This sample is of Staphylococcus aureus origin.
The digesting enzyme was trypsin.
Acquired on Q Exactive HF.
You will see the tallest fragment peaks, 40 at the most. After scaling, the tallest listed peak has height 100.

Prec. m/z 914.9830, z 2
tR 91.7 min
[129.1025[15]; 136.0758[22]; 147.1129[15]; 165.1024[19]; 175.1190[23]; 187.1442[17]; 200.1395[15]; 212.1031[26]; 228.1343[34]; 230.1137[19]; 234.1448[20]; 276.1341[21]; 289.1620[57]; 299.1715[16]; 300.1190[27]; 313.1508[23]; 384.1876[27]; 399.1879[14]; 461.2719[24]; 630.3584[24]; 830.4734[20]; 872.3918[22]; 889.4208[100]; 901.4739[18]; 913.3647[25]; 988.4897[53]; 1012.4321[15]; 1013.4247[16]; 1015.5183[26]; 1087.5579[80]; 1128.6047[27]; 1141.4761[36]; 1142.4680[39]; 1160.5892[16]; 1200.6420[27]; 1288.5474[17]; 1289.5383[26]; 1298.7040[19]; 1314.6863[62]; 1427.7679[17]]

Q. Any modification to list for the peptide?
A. Modifications to report: none.

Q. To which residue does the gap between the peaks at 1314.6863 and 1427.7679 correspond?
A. The residue matching the gap of 113.0816 is leucine or isoleucine (L/I), residue mass 113.0841.

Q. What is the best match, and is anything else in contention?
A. ASAATINIVVPYYGYAR [99%]

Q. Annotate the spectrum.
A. 889.4208 -> y7, 1087.5579 -> y9, 1314.6863 -> y11, 988.4897 -> y8, 228.1343 -> internal IN, 384.1876 -> b5-H2O, 212.1031 -> b3-H2O, 175.1190 -> y1, 872.3918 -> y7-NH3, 136.0758 -> immonium Y, 230.1137 -> b3, 1427.7679 -> y12, 200.1395 -> internal IN-CO
Apparently also in the isolation window: MIDHGMNNVEFIAINTDGQALNLSK, 3+, precursor 915.78. Ions: 147.1129 -> y1, 234.1448 -> y2, 461.2719 -> y4, 830.4734 -> y8, 913.3647 -> b8, 1012.4321 -> b9, 1141.4761 -> b10, 1160.5892 -> y11, 1288.5474 -> b11